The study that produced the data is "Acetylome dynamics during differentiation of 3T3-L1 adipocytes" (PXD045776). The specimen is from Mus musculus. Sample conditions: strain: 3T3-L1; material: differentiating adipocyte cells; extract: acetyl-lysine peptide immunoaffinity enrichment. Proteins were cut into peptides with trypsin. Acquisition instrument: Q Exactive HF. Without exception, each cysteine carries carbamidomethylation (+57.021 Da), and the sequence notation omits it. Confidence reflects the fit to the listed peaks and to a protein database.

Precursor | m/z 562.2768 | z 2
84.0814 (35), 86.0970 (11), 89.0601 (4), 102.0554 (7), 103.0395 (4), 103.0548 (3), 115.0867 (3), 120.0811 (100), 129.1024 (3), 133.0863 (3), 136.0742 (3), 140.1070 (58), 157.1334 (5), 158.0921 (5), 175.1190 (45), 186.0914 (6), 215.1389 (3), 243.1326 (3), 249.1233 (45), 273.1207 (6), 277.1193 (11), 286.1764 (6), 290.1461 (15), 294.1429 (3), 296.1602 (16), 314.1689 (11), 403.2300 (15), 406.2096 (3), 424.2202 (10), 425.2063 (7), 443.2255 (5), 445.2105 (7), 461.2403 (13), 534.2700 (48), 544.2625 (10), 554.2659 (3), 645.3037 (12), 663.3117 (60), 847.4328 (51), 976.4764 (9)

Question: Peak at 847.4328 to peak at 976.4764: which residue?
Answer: The gap amounts to 129.0436; the matching residue is glutamate (E) at residue mass 129.0426.

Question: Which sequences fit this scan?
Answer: FEK(prop)EMIDR (0.90)

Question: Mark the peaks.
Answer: 86.0970 (L/I immonium), 102.0554 (E immonium), 120.0811 (F immonium), 158.0921 (y1-NH3), 175.1190 (y1), 249.1233 (a2), 273.1207 (y2-NH3), 277.1193 (b2), 286.1764 (internal EK(prop)-CO), 290.1461 (y2), 296.1602 (internal EK(prop)-H2O), 314.1689 (internal EK(prop)), 403.2300 (y3), 424.2202 (y6^2+), 443.2255 (b3-H2O), 445.2105 (internal K(prop)EM), 461.2403 (b3), 534.2700 (y4), 645.3037 (y5-H2O), 663.3117 (y5), 847.4328 (y6), 976.4764 (y7)

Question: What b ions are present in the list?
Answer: b2 and b3.